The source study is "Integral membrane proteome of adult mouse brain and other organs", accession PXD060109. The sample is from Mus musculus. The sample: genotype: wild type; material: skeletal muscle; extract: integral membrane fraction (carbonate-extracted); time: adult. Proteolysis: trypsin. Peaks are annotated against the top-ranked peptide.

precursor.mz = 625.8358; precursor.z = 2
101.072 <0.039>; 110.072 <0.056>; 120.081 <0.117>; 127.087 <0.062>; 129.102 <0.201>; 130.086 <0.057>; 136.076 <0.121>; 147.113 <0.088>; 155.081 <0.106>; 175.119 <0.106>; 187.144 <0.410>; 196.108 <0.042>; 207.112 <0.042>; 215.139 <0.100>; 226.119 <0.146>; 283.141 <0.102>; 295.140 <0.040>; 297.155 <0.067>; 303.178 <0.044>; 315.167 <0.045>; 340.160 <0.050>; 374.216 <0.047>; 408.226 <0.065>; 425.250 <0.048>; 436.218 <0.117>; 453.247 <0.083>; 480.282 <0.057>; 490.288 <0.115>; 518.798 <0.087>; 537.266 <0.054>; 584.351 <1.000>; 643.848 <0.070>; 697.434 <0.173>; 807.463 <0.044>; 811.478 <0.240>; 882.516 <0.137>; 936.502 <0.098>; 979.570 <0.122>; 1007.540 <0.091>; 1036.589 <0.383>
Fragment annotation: 147.113 -> y1 | 480.282 -> y4 | 807.463 -> y7 | 936.502 -> y8 | 1007.540 -> y9 | 315.167 -> b3 | 129.102 -> y1-H2O | 130.086 -> y1-NH3 | 226.119 -> b2-H2O | 297.155 -> b3-H2O | 120.081 -> imm(F)
Ranking:
#1 (fo)-SKAEEVVSFVK 0.75
#2 S(fo)KAEEVVSFVK 0.15
Positional isomers that this scan does not fully resolve.
Protein match: FUN14 domain-containing protein 2 (Fundc2, Q9D6K8)
Position in protein: 122-132
Precursor neutral mass: 1249.657 Da